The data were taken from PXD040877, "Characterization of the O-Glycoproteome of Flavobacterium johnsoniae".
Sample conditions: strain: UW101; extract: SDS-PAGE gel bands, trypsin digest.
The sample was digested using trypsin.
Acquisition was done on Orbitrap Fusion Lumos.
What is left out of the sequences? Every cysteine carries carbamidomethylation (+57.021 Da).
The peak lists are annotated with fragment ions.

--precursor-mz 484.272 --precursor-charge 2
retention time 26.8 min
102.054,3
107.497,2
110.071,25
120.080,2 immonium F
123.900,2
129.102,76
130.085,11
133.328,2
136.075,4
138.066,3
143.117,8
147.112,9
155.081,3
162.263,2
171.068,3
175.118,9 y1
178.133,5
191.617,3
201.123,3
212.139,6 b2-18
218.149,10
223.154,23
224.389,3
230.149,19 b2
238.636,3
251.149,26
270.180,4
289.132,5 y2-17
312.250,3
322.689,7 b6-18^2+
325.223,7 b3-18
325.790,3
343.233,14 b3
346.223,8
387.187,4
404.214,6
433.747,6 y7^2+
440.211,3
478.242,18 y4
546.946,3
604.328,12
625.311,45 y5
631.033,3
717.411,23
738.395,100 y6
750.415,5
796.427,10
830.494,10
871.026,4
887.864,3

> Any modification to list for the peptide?
No.

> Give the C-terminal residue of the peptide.
It is arginine (R).

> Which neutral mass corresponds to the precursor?
It comes to 966.529 Da, via (m/z − 1.00728) × 2.

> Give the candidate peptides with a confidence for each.
1. TKLFTAMR	99%
Probable co-eluting peptide: HLISIGEAK, charge 2, m/z 484.28; its peaks: y1 147.112, y2 218.149, b2 251.149, y4 404.214, y6 604.328, y7 717.411, b7 750.415, y8 830.494